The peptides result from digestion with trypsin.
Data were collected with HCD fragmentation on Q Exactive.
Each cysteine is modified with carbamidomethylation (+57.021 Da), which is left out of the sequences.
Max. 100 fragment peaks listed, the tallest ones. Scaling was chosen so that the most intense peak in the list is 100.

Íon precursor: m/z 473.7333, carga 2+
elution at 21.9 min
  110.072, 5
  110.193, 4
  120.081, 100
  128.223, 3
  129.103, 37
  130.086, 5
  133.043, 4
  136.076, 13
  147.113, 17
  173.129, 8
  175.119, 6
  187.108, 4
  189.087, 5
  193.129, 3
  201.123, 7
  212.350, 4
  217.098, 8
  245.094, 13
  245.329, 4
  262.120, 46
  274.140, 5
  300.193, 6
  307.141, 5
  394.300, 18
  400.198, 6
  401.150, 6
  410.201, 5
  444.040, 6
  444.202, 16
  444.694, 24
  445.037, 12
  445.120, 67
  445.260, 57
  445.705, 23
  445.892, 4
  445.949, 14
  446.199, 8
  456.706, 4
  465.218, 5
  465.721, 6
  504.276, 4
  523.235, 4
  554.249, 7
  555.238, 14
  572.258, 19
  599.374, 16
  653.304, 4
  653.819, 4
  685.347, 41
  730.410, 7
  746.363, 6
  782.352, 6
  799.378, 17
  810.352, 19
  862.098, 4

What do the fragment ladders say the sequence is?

The precursor ion (m/z 473.7333, charge 2+) has a neutral mass of 945.452 Da.

In the y series, reading runs from the C-terminus and begins at water plus a proton (19.018):
y1 147.113: +128.095 = K
y2 307.141: +160.028 = C(+57.02)
y3 444.202: +137.061 = H
y4 572.258: +128.056 = Q
y5 685.347: +113.089 = L/I
y6 799.378: +114.031 = N
MH+ - last y ion: 147.08 = F

This spectrum was matched to FNIQHCK, which has a computed mass of 945.449 Da. These steps cannot tell L from I.

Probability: 99%
Labelled peaks:
147.113  y1+ +K
307.141  y2+ +C
444.202  y3+ +H
572.258  y4+ +Q
685.347  y5+ +I
799.378  y6+ +N
400.198  y6++
262.120  b2+ +FN
129.103  y1-H2O+
130.086  y1-NH3+
554.249  y4-H2O+
555.238  y4-NH3+
245.094  b2-NH3+
782.352  b6-H2O+
465.218  p-NH3++
110.072  immonium H
120.081  immonium F
133.043  immonium C(cam)